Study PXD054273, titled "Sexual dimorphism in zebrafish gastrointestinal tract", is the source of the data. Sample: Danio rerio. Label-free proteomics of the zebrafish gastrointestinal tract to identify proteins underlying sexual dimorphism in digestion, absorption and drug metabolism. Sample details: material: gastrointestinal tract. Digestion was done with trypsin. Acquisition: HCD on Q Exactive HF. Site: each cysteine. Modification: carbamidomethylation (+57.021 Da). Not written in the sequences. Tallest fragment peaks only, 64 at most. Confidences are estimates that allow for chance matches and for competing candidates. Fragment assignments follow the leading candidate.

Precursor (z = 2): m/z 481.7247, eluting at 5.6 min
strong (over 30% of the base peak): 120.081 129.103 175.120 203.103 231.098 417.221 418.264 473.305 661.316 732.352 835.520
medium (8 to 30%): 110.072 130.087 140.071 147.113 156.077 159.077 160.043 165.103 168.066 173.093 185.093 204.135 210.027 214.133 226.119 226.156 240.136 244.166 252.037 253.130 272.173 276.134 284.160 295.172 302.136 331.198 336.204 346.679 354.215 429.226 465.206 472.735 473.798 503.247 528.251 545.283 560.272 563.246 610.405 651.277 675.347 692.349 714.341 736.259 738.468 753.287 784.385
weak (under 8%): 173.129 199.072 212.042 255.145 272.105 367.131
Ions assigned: y(1)-H2O 129.103, y(1)-NH3 130.087, y(1) 147.113, a(2) 203.103, y(2)-H2O 226.156, b(2) 231.098, y(2) 244.166, b(3) 302.136, y(3) 331.198, y(5) 503.247, y(6) 560.272, y(7) 661.316, y(8)-H2O 714.341, y(8) 732.352
Sequence: TEATGGDSPK (confidence 0.99)
Mods: none
Formula: C38H63N11O18
Calculated monoisotopic mass: 961.4353 Da
Precursor mass error: -0.4 ppm
Explained intensity: 38%
Backbone bonds with an ion: 7 of 9
Species: Danio rerio